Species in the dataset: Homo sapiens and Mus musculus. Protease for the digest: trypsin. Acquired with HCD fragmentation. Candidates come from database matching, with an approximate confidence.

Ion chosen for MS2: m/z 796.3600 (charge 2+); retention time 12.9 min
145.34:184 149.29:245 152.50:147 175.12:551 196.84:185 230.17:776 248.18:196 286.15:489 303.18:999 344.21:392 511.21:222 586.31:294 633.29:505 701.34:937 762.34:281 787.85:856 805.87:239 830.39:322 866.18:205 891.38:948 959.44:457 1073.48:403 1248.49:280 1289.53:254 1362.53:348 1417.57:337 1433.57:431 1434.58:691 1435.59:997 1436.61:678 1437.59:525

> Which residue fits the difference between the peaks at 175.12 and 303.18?
Peak-to-peak difference 128.06; matches glutamine (Q), residue mass 128.06.

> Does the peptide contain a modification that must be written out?
Yes, the following: a TMT 6/10/11-plex tag on the N-terminus.

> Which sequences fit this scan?
[+229.1629]-NGGQDEENSEQR
How sure: 99%

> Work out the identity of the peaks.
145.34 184 n/a
149.29 245 n/a
152.50 147 n/a
175.12 551 y1
196.84 185 n/a
230.17 776 cleaved tag
248.18 196 n/a
286.15 489 y2-NH3
303.18 999 y2
344.21 392 b1
511.21 222 n/a
586.31 294 b4
633.29 505 y5
701.34 937 b5
762.34 281 y6
787.85 856 precursor-NH3^2
805.87 239 n/a
830.39 322 b6
866.18 205 n/a
891.38 948 y7
959.44 457 b7
1073.48 403 b8
1248.49 280 y11
1289.53 254 b10
1362.53 348 n/a
1417.57 337 n/a
1433.57 431 n/a
1434.58 691 n/a
1435.59 997 n/a
1436.61 678 n/a
1437.59 525 n/a

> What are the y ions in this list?
y1, y2, y5, y6, y7 and y11.

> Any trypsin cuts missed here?
There are none.

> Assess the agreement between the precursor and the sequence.
Theory gives m/z 796.3609; the error is then -1.2 ppm.

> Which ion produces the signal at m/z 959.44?
The ion at m/z 959.44 is b7, corresponding to the first 7 residues (NGGQDEE), charge 1+.